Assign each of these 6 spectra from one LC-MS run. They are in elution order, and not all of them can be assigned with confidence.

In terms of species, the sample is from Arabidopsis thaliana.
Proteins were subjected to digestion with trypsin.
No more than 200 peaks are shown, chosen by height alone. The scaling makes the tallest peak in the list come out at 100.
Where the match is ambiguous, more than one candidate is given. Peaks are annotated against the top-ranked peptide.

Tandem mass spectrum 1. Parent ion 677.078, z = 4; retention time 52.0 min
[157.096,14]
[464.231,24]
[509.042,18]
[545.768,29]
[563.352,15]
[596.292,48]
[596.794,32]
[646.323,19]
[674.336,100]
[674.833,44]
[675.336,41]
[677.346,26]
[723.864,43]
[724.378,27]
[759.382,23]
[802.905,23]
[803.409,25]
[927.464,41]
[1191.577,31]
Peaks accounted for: none made
Matches: no peptide assigned

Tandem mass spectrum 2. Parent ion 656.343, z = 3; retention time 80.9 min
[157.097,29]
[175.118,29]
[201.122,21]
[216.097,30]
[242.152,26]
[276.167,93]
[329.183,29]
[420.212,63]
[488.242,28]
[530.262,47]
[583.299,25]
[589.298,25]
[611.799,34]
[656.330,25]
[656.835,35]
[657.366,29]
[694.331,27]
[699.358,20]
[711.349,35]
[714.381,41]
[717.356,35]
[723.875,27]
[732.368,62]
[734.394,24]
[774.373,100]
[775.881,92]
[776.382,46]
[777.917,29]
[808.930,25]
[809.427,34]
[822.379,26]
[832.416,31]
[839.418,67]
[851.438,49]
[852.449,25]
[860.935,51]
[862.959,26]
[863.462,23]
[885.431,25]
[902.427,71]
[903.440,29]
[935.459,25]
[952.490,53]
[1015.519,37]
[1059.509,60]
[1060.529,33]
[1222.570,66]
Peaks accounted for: 175.12 -> y1 | 242.15 -> b2 | 276.17 -> y2 | 420.21 -> b6^2+ | 488.24 -> y4 | 583.30 -> b4 | 589.30 -> y5 | 694.33 -> b5-NH3 | 711.35 -> b5 | 717.36 -> y6 | 774.37 -> y7 | 822.38 -> b6-NH3 | 839.42 -> b6 | 902.43 -> y8 | 935.46 -> b7-NH3 | 952.49 -> b7 | 1015.52 -> y9
Matches:
1. QLH(cam)FQQILQGQTPDTR (confidence 60%)
2. (cam)-QLHFQQILQGQTPDTR (confidence 10%)

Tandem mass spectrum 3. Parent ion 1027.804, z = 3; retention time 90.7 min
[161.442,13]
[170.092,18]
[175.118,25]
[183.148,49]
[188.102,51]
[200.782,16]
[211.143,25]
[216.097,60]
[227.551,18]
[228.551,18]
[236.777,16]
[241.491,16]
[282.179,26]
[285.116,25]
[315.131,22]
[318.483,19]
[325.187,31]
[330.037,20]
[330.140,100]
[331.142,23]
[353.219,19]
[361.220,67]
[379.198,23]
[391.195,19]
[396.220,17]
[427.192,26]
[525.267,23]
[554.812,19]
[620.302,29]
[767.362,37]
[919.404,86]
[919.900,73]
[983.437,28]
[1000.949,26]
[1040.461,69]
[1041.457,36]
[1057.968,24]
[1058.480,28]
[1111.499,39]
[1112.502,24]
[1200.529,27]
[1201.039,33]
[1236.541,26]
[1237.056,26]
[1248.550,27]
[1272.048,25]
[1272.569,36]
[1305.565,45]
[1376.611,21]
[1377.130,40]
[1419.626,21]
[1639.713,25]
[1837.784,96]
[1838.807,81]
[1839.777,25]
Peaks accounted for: 175.12 -> y1 | 183.15 -> int. PI-CO | 188.10 -> a2 | 211.14 -> int. PI | 216.10 -> b2 | 282.18 -> int. PIA | 315.13 -> int. AAGD | 325.19 -> int. NPI | 330.14 -> b3 | 331.14 -> b3 isotope | 353.22 -> int. PIAA | 361.22 -> y3 | 391.20 -> int. INY | 396.22 -> int. ANPI | 427.19 -> b4 | 525.27 -> int. PIAAGD | 620.30 -> y6 | 767.36 -> y7 | 919.40 -> y18^2+ | 919.90 -> y18^2+ isotope | 983.44 -> y9 | 1000.95 -> y19^2+ | 1040.46 -> y10 | 1041.46 -> y10 isotope | 1057.97 -> y20^2+ | 1111.50 -> y11 | 1112.50 -> y11 isotope | 1200.53 -> y23^2+ | 1201.04 -> y23^2+ isotope | 1248.55 -> y12 | 1305.57 -> y13 | 1376.61 -> y27^2+ | 1419.63 -> y14 | 1639.71 -> y16 | 1837.78 -> y18
Matches:
1. (cam)-SANPIAAGDINYPTGYNGHAGSEFGSDVSR (confidence 70%)

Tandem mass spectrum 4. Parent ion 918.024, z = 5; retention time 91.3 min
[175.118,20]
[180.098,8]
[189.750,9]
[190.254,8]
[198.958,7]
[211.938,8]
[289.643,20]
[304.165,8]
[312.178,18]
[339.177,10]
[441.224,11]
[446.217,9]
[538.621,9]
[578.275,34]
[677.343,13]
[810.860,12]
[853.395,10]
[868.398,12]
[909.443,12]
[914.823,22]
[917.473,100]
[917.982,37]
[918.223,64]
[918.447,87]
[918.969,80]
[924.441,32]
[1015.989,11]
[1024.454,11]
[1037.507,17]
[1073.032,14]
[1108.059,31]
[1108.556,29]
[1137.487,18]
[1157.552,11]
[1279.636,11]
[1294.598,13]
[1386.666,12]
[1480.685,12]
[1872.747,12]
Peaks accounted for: 175.12 -> y1 | 289.64 -> y4^2+ | 312.18 -> y2 | 339.18 -> y5^2+ | 441.22 -> y3 | 446.22 -> y7^2+ | 578.28 -> y4 | 677.34 -> y5 | 810.86 -> b13^2+ | 1015.99 -> y17^2+ | 1108.06 -> y19^2+ | 1108.56 -> y19^2+ isotope | 1279.64 -> y22^2+
Matches:
1. YSLQEDQHQPQHEDYEDEVAIEETPREEVAVDVVHEHR at M+1 (confidence 85%)
Mods: none
Chemical formula: C195H290N56O73
Calculated monoisotopic mass: 4584.0702 Da
Intensity explained: 27%

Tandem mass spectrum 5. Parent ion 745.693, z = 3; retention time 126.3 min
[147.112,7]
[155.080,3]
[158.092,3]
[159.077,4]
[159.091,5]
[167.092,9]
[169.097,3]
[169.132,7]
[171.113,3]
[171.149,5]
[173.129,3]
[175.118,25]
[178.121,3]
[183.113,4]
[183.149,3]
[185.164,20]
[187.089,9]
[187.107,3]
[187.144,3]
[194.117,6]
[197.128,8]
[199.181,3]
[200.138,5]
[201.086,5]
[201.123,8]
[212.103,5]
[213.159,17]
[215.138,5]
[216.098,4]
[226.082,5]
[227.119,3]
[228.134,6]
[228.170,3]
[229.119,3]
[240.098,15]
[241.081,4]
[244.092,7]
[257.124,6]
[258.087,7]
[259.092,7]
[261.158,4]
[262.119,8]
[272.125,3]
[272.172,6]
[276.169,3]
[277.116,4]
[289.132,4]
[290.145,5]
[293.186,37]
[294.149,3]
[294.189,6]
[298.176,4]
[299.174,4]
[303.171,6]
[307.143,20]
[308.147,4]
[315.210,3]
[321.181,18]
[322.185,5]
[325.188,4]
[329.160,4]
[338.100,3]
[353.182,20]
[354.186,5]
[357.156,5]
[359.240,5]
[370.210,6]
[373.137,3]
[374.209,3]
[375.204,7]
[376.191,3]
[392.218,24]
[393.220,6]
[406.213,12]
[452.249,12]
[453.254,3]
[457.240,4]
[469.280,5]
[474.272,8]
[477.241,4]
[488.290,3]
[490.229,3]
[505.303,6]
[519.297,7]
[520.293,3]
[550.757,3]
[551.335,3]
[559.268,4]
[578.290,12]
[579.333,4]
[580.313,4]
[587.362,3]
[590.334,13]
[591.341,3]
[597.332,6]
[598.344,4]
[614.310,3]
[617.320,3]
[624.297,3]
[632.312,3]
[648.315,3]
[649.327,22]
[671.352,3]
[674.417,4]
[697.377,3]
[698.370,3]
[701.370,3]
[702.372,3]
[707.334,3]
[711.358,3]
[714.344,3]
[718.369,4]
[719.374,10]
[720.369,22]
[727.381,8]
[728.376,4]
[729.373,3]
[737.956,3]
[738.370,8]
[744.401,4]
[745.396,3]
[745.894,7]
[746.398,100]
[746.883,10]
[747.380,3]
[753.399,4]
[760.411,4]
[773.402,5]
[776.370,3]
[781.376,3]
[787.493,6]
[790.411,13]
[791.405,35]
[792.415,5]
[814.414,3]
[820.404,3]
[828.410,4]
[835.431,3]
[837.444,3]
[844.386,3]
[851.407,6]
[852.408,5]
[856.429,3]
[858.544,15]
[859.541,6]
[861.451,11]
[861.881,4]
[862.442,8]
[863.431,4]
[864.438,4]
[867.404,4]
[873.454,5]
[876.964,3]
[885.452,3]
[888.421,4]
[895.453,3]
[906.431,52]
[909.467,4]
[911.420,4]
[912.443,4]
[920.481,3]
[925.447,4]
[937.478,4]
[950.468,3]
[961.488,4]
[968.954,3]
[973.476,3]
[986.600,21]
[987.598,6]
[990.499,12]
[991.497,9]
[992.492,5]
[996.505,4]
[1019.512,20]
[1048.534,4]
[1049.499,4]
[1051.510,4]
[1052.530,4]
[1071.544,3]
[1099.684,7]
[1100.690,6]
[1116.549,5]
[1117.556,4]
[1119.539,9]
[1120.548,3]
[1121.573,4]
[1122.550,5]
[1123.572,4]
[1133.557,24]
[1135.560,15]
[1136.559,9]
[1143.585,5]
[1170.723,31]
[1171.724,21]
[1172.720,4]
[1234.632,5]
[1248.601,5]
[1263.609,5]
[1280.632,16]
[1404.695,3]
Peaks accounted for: 147.11 -> y1 | 158.09 -> a1 | 240.10 -> b2-NH3 | 257.12 -> b2 | 272.13 -> int. EAA | 289.13 -> y2-H2O | 307.14 -> y2 | 308.15 -> y2 isotope | 353.18 -> b3-NH3 | 354.19 -> b3-NH3 isotope | 370.21 -> b3 | 373.14 -> int. ENE | 375.20 -> int. VQF | 406.21 -> y3 | 452.25 -> b4-NH3 | 453.25 -> b4-NH3 isotope | 469.28 -> b4 | 488.29 -> int. LVQF | 519.30 -> y4 | 579.33 -> b5-H2O | 580.31 -> b5-NH3 | 590.33 -> y5 | 591.34 -> y5 isotope | 597.33 -> b5 | 701.37 -> y6-H2O | 719.37 -> y6 | 727.38 -> b6-NH3 | 773.40 -> y7-NH3 | 790.41 -> y7 | 856.43 -> b7-NH3 | 861.45 -> y8 | 873.45 -> b7 | 973.48 -> y9-NH3 | 990.50 -> y9 | 991.50 -> y9 isotope | 992.49 -> y9 2nd isotope | 1116.55 -> b9 | 1117.56 -> b9 isotope | 1119.54 -> y10 | 1120.55 -> y10 isotope | 1248.60 -> y11
Matches:
1. (cam)-QALVQFENEEEAAEALVC(cam)K (confidence 35%)

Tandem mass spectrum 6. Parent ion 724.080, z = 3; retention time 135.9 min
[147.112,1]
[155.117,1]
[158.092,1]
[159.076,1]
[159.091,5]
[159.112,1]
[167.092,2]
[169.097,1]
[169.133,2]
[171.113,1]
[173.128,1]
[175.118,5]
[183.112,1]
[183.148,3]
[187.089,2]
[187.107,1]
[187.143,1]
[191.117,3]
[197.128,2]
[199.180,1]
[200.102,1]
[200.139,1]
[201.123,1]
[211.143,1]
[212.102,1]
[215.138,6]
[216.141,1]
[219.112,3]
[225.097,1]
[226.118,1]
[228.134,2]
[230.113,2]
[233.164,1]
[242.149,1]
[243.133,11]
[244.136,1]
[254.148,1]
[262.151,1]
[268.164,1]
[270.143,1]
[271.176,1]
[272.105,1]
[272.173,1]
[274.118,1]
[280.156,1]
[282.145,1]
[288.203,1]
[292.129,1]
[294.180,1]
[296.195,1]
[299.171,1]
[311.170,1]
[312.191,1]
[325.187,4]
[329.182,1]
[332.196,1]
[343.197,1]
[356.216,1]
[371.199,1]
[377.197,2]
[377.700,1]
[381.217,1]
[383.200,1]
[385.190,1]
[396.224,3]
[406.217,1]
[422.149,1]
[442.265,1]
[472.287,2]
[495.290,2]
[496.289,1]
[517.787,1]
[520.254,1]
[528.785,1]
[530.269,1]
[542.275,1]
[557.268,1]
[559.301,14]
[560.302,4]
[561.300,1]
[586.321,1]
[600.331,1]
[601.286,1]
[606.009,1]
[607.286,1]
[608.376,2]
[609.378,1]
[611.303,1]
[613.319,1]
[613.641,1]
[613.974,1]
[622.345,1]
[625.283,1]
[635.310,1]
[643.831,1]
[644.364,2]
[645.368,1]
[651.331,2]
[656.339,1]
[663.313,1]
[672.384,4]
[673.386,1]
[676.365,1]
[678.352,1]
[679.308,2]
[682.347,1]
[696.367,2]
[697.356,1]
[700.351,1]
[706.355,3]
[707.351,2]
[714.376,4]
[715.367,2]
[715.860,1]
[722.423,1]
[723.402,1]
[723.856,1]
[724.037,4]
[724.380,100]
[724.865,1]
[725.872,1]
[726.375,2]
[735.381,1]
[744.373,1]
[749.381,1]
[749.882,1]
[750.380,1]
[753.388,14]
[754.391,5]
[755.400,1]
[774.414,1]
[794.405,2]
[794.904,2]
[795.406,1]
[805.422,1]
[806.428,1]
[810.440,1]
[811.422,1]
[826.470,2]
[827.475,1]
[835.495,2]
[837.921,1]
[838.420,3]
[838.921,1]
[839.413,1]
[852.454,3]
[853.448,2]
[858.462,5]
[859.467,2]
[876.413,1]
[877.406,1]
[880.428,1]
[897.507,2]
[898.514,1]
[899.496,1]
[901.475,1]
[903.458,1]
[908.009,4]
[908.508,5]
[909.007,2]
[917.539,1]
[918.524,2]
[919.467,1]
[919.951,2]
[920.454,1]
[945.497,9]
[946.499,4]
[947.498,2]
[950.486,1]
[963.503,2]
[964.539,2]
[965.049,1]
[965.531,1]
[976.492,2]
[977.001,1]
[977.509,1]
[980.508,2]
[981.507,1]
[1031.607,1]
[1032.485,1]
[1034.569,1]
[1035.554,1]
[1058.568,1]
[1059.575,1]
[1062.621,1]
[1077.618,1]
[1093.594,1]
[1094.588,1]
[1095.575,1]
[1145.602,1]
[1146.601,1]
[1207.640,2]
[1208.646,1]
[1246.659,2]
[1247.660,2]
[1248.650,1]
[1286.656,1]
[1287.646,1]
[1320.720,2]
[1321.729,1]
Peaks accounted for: 147.11 -> y1 | 215.14 -> a2 | 216.14 -> a2 isotope | 243.13 -> b2 | 244.14 -> b2 isotope | 296.20 -> int. VPV | 299.17 -> int. VQA | 325.19 -> int. PVQ | 356.22 -> b3 | 371.20 -> y3 | 377.20 -> y6^2+ | 377.70 -> y6^2+ isotope | 396.22 -> int. PVQA | 495.29 -> int. PVQAV | 557.27 -> y4 | 607.29 -> int. PVE(cam)HS | 608.38 -> int. PVQAVL | 609.38 -> int. PVQAVL isotope | 656.34 -> y5 | 735.38 -> y6-H2O | 753.39 -> y6 | 754.39 -> y6 isotope | 755.40 -> y6 2nd isotope | 852.45 -> y7 | 899.50 -> y16-NH3^2+ | 908.01 -> y16^2+ | 908.51 -> y16^2+ isotope | 909.01 -> y16^2+ 2nd isotope | 964.54 -> y17^2+ | 965.05 -> y17^2+ isotope | 980.51 -> y8 | 981.51 -> y8 isotope | 1077.62 -> b10 | 1093.59 -> y9 | 1094.59 -> y9 isotope | 1207.64 -> y10 | 1208.65 -> y10 isotope | 1320.72 -> y11 | 1321.73 -> y11 isotope
Matches:
1. LELPVQAVLNLQVPVE(cam)HSK (confidence 60%)
2. LELPVQAVLNLQVPVEH(cam)SK (confidence 30%)